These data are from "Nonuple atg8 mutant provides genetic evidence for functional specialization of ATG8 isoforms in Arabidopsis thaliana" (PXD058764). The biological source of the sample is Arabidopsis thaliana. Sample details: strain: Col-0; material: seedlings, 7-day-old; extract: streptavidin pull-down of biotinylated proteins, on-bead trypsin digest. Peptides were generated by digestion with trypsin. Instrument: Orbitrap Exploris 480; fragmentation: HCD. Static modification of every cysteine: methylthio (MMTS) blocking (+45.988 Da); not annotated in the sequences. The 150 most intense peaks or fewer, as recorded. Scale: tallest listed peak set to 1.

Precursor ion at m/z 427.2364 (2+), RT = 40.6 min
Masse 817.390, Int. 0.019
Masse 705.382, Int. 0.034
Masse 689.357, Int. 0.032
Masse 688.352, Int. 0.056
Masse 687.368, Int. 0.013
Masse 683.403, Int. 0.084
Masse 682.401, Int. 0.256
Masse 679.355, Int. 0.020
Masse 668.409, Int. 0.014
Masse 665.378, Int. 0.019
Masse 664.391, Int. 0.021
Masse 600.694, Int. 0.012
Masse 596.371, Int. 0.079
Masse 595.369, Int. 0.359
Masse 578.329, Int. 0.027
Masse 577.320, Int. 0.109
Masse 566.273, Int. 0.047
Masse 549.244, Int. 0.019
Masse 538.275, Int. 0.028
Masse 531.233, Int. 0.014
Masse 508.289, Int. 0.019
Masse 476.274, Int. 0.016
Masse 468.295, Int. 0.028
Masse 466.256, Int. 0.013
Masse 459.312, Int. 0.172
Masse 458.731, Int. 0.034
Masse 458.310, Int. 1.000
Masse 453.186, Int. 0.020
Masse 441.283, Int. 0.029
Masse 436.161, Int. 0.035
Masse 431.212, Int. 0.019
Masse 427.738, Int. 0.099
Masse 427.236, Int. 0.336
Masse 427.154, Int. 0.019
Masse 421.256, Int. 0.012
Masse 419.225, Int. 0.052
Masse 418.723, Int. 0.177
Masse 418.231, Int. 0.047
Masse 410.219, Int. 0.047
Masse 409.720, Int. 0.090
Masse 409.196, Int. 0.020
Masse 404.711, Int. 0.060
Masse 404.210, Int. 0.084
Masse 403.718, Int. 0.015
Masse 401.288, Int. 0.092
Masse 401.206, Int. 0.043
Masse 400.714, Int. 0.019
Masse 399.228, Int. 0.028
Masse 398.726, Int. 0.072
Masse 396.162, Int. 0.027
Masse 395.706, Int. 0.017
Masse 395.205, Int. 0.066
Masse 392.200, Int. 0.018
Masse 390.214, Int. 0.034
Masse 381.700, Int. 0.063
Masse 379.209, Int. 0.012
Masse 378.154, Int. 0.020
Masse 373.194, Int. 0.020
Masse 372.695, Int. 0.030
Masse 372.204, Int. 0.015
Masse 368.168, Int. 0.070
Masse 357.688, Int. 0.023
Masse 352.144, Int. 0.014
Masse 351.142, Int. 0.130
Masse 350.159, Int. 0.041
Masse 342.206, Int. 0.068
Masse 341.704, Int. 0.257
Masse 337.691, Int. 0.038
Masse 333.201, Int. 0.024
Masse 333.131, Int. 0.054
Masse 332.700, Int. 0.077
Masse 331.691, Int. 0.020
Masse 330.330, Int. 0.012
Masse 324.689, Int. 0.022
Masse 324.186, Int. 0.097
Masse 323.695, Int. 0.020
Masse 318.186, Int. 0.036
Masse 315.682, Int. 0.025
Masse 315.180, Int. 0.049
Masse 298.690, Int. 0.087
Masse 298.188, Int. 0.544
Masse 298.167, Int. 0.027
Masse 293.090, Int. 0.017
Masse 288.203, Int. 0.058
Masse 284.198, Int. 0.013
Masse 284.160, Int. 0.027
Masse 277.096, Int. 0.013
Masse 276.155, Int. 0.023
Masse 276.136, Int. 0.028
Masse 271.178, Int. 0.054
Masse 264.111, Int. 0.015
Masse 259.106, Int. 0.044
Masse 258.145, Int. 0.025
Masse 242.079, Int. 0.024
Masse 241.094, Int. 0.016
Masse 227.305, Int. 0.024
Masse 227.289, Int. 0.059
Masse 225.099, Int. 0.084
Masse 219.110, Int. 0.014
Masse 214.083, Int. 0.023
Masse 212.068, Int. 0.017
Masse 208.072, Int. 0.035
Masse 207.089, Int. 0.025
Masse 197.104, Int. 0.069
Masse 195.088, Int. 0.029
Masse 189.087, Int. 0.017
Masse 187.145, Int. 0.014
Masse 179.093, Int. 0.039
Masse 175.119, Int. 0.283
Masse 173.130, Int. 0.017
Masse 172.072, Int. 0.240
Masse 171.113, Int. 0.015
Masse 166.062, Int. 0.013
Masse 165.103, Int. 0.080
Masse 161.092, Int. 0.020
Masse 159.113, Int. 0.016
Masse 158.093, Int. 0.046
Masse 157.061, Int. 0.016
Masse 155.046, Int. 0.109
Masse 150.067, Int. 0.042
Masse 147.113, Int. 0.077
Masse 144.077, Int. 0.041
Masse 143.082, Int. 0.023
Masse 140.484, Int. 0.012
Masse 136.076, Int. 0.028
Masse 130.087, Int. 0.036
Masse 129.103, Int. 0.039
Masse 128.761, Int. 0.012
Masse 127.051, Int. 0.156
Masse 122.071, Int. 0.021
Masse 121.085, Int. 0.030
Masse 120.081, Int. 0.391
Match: GNSHGLIR [very high, 99%]
Modifications: none; Chemical formula: C35H60N14O11; Calculated monoisotopic mass: 852.4566 Da; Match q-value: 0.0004; Termini: one end was not made by the enzyme; Residues the ladder does not order: none
Peaks accounted for: 144.077 is a(2), 155.046 is b(2)-NH3, 158.093 is y(1)-NH3, 171.113 is int. GL, 172.072 is b(2), 175.119 is y(1), 195.088 is int. HG, 197.104 is int. SH-CO, 207.089 is int. SH-H2O, 225.099 is int. SH, 241.094 is b(3)-H2O, 242.079 is b(3)-NH3, 259.106 is b(3), 271.178 is y(2)-NH3, 284.198 is int. GLI, 288.203 is y(2), 298.188 is y(5)++, 298.690 is y(5)++ 13C, 332.700 is y(6)-H2O++, 333.201 is y(6)-H2O++ 13C, 341.704 is y(6)++, 342.206 is y(6)++ 13C, 368.168 is a(4), 378.154 is b(4)-H2O, 390.214 is y(7)-NH3++, 395.205 is int. SHGL, 396.162 is b(4), 398.726 is y(7)++, 399.228 is y(7)++ 13C, 401.288 is y(3), 418.231 is precursor-H2O++, 418.723 is precursor-NH3++, 419.225 is precursor-NH3++ 13C, 421.256 is int. HGLI, 427.236 is precursor++, 427.738 is precursor++ 13C, 436.161 is b(5)-NH3, 441.283 is y(4)-NH3, 453.186 is b(5), 458.310 is y(4), 459.312 is y(4) 13C, 538.275 is a(6), 549.244 is b(6)-NH3, 566.273 is b(6), 595.369 is y(5), 596.371 is y(5) 13C, 664.391 is y(6)-H2O, 665.378 is y(6)-NH3, 679.355 is b(7), 682.401 is y(6), 683.403 is y(6) 13C